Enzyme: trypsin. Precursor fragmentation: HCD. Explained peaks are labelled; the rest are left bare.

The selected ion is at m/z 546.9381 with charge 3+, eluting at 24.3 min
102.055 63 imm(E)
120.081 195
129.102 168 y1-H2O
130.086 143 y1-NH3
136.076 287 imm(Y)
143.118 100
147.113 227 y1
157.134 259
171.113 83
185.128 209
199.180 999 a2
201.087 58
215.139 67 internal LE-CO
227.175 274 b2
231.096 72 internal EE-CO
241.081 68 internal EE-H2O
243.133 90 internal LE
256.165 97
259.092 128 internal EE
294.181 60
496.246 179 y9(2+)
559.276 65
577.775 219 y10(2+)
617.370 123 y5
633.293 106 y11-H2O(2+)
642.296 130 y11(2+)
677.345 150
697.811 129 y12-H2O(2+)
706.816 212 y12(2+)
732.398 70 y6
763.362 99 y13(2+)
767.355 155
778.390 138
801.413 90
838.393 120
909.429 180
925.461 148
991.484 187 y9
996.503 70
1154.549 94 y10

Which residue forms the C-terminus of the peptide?
That is lysine (K).

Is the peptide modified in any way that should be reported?
Modifications to report: none.

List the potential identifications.
LLEEYGSDDTRNVK [0.99]

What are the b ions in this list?
b2.

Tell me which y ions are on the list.
y1, y5, y6, y9, y10, y11, y12 and y13.

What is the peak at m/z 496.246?
mz=496.246; ion=y9(2+); description=the last 9 residues (GSDDTRNVK), charge 2+